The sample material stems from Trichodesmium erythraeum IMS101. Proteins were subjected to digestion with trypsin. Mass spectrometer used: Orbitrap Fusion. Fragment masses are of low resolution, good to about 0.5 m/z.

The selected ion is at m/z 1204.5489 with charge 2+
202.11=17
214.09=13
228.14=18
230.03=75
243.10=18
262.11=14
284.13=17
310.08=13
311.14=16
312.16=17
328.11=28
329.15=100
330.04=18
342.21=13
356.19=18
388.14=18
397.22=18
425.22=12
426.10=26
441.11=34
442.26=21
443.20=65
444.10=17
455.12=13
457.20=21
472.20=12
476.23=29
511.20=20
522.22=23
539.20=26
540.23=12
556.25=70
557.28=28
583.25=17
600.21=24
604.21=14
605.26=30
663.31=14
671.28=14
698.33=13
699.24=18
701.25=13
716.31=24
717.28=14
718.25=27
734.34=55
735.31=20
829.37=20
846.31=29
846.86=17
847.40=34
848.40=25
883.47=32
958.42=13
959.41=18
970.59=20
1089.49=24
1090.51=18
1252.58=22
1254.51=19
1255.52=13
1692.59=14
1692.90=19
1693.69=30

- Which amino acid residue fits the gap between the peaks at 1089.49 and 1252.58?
  Between the peaks lies a gap of 163.09, matching tyrosine (Y), for which the residue mass is 163.06.

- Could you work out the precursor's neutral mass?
  Applying (m/z − 1.00728) × 2 yields 2407.083 Da.

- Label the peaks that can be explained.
  y(2) +DK 262.11
y(4) +TI 476.23
y(5) +E 605.26
y(6) +E 734.34
y(7) +I 847.40
y(9) +NQ 1089.49
y(10) +Y 1252.58
y(14) 1692.90
y(14)²⁺ 846.86
b(2) +ND 230.03
b(3) +V 329.15
b(4) +N 443.20
b(5) +L 556.25
b(6) +C[Carbamidomethyl] 716.31
y(7)-H2O 829.37
y(8)-NH3 958.42
b(3)-H2O 311.14
b(3)-NH3 312.16
b(4)-H2O 425.22
b(4)-NH3 426.10
b(5)-NH3 539.20
b(6)-H2O 698.33
b(6)-NH3 699.24
a(2) 202.11
b(4) 13C 444.10
b(5)-NH3 13C 540.23
b(5) 13C 557.28
y(6) 13C 735.31
y(9) 13C 1090.51

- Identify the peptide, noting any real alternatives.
  - NDVNLC[Carbamidomethyl]PDDLYNQIEETIDK (almost certain, 99%)

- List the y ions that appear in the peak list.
  y2, y4, y5, y6, y7, y9, y10 and y14.

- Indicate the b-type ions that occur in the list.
  b2, b3, b4, b5 and b6.